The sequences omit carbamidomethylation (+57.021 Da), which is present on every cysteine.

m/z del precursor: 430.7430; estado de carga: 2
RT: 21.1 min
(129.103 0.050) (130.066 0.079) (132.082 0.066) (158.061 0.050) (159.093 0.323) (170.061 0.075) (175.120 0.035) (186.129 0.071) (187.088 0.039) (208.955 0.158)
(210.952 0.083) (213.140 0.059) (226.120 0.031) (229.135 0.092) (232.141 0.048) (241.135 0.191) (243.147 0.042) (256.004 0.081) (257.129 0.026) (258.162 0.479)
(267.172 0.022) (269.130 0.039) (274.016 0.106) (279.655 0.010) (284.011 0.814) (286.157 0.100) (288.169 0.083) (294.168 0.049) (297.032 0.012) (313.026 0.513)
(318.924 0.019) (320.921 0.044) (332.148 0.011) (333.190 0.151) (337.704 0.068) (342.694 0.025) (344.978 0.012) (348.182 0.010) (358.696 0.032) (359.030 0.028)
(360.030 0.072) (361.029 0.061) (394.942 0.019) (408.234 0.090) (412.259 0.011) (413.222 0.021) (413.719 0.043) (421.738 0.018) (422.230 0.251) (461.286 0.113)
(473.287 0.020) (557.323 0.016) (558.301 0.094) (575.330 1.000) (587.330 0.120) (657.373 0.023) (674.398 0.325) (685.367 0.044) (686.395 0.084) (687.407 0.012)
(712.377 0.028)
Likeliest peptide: WVNKTGR
Posterior probability: 99%
PTMs: none; Chemical formula: C38H61N13O10; Theoretical neutral mass: 859.4664 Da; Backbone bonds with an ion: 6 of 6; Observed mass: 859.471 Da
Labelled peaks:
* 575.33 = y5
* 258.16 = a2
* 674.40 = y6
* 159.09 = imm W
* 422.23 = prec-17^2
* 333.19 = y3
* 461.29 = y4
* 286.16 = b2
* 558.30 = y5-17
* 288.17 = y5^2
* 337.70 = y6^2
* 232.14 = y2
* 243.15 = internal NK
* 175.12 = y1
* 657.37 = y6-17
* 421.74 = prec-18^2
* 557.32 = y5-18
* 279.66 = y5-17^2

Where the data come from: The sample comes from Homo sapiens. Cleavage enzyme: trypsin. Fragmentation was carried out by HCD.